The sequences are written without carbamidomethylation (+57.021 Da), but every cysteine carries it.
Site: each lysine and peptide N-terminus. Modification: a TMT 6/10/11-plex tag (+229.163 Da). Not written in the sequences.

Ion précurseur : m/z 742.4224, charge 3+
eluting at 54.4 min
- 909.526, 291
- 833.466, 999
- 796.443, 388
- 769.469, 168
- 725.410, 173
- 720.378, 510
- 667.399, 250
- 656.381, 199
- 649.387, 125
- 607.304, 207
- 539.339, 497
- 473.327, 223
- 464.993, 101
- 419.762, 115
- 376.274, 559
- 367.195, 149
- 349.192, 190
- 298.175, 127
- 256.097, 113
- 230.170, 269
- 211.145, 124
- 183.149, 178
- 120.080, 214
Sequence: M(ox)TELLPLSSVLEQYK [high, 99%]
Mods: oxidation on M1
Chemical formula: C95[13C]8H171N19[15N]2O30S
Calculated mass: 2224.2431 Da
Precursor mass error: +1.0 ppm
Bond coverage: 7 of 14
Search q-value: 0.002
Measured neutral mass: 2224.245 Da
Marked peaks: 833.466 is b5; 376.274 is y1; 720.378 is b4; 539.339 is y2; 796.443 is y4; 909.526 is y5; 230.170 is cleaved tag; 667.399 is y3; 656.381 is b4-CH4SO; 183.149 is int(LP-CO); 769.469 is b5-CH4SO; 298.175 is int(PLS); 649.387 is y3-H2O; 211.145 is int(LP)

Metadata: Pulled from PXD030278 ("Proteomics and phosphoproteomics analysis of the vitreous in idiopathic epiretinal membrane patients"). The sample was sourced from Homo sapiens. Conditions of this sample: material: vitreous humor. Peptides were generated by digestion with trypsin. The instrument in this experiment was Orbitrap Exploris 480; ions were fragmented by HCD.